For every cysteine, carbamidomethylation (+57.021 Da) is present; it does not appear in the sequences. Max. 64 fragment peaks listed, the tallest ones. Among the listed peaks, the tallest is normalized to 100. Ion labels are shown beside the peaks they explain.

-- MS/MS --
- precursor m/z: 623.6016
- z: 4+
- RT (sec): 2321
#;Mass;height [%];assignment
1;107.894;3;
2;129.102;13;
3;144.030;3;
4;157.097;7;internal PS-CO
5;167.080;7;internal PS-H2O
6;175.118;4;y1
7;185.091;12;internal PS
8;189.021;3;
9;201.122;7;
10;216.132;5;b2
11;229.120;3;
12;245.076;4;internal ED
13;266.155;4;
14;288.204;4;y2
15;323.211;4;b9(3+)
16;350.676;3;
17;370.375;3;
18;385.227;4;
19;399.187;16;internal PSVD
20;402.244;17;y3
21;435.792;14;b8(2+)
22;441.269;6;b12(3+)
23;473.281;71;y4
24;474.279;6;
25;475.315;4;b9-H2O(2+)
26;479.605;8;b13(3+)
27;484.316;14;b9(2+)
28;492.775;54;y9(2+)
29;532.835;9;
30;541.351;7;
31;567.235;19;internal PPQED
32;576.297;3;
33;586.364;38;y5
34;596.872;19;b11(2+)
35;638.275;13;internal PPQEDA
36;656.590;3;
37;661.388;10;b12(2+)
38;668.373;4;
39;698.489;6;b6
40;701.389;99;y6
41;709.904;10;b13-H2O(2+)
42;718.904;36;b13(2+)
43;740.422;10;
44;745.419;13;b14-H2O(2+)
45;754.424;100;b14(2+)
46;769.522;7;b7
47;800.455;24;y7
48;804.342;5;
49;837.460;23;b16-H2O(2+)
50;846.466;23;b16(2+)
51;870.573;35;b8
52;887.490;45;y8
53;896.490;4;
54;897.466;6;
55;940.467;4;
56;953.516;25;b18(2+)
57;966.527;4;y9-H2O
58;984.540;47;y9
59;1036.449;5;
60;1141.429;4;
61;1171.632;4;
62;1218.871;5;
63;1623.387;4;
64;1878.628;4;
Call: SKKKILATPPQEDAPSVDIANIR (0.99)
Formula: C109H187N31O35
Cleavages seen: 17 of 22
Protein: Transketolase (TKT, P29401)
Neutral mass: 2490.377 Da
Order not fixed by the main ion series: S1-K2, K3-L6, P10-Q11

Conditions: The biological source of the sample is Homo sapiens. The spectra were recorded with HCD fragmentation.